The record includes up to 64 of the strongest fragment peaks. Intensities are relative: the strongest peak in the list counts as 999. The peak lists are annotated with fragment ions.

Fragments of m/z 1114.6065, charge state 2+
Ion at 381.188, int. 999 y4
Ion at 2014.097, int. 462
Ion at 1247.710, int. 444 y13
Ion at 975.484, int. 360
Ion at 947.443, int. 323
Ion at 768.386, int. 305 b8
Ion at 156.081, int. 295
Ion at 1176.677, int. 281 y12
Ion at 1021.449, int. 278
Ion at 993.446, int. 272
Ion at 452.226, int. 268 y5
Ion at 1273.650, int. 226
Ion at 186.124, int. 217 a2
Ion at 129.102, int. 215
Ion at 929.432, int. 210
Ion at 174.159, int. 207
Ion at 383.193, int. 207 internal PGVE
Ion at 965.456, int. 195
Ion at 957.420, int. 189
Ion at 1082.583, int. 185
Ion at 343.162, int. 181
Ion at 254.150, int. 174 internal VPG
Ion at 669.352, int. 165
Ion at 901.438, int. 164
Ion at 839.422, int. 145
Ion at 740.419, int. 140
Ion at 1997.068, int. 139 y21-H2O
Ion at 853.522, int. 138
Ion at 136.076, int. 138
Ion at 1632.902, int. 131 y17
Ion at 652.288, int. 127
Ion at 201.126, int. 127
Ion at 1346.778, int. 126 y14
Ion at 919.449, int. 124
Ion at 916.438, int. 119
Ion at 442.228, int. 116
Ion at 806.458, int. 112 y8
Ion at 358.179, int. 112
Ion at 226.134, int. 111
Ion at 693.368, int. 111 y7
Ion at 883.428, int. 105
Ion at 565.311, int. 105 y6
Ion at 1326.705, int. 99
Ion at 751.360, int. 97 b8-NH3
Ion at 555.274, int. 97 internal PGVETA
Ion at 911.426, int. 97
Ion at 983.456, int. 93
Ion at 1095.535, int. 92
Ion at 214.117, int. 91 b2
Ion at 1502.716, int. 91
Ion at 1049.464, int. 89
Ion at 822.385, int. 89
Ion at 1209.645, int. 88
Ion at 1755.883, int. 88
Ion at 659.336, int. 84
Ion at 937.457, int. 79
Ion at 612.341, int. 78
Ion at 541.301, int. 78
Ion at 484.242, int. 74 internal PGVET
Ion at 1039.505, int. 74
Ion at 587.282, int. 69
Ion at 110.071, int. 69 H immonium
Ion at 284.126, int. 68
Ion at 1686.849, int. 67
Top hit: NVPGVETANVASLGLLQLAPGAH (99%)
Modifications: none | Theoretical neutral mass: 2227.1961 Da | Mass error: +1.1 ppm | Explained intensity: 37% | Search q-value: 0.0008 | Precursor neutral mass: 2227.198 Da | Termini: one end was not made by the enzyme

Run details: The proteins underwent trypsin digestion.